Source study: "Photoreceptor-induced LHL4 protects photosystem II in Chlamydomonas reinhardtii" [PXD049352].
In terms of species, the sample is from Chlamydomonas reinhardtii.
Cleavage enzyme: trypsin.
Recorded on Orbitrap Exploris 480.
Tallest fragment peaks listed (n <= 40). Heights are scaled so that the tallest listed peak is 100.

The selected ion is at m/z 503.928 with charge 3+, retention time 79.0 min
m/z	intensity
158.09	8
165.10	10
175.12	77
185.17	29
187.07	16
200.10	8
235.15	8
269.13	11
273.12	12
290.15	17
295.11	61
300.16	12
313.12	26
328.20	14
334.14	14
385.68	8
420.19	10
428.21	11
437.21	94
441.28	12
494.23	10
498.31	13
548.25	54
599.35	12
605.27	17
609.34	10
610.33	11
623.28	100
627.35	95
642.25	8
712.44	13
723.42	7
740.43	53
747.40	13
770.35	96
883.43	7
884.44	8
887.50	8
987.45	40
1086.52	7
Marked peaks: y1 (175.12), y2 (290.15), y3 (437.21), y4 (623.28), y5 (770.35), y5++ (385.68), y6 (883.43), b3 (328.20), b4 (441.28), b5 (498.31), b6 (627.35), b7 (740.43), b8 (887.50), y1-NH3 (158.09), y2-NH3 (273.12), y3-NH3 (420.19), y4-H2O (605.27), b6-H2O (609.34), b6-NH3 (610.33), a6 (599.35), a7 (712.44), GE internal (187.07), AQ internal (200.10), LGE internal (300.16), FE(+57.02) internal (334.14), QLGE internal (428.21), y6 iso1 (884.44)
Top candidate: KAQLGEIFE(+57.02)FDR
Assignment confidence: 75%
Could also be: another sequence or form - 25%